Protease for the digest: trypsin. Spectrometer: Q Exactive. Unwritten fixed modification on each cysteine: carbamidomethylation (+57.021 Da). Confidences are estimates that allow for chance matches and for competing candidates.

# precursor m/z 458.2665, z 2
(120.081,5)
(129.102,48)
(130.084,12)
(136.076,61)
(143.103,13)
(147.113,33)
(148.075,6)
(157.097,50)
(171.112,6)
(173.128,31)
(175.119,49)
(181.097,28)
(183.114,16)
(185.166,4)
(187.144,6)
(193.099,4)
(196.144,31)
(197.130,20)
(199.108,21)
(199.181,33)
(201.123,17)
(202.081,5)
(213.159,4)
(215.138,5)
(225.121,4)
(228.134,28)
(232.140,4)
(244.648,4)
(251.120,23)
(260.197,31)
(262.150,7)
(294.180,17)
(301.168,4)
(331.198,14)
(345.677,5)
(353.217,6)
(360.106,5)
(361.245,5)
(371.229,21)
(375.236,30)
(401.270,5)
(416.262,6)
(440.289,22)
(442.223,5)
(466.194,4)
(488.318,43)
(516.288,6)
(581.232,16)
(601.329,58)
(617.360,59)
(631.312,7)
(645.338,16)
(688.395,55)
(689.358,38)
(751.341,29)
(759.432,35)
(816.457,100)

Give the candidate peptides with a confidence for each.
VGAAEIISR (99%)

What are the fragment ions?
129.10: a2, 157.10: b2, 173.13: internal IS-CO, 175.12: y1, 183.11: internal IS-H2O, 201.12: internal IS, 228.13: b3, 262.15: y2, 375.24: y3, 488.32: y4, 617.36: y5, 688.40: y6, 759.43: y7, 816.46: y8

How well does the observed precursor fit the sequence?
The m/z calculates to 458.2665, so the error is -0.1 ppm.

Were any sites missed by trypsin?
No missed cleavages.

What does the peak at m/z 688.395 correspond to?
The signal at m/z 688.395 corresponds to y6, namely the last 6 residues (AEIISR), charge 1+.

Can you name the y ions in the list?
y1, y2, y3, y4, y5, y6, y7 and y8.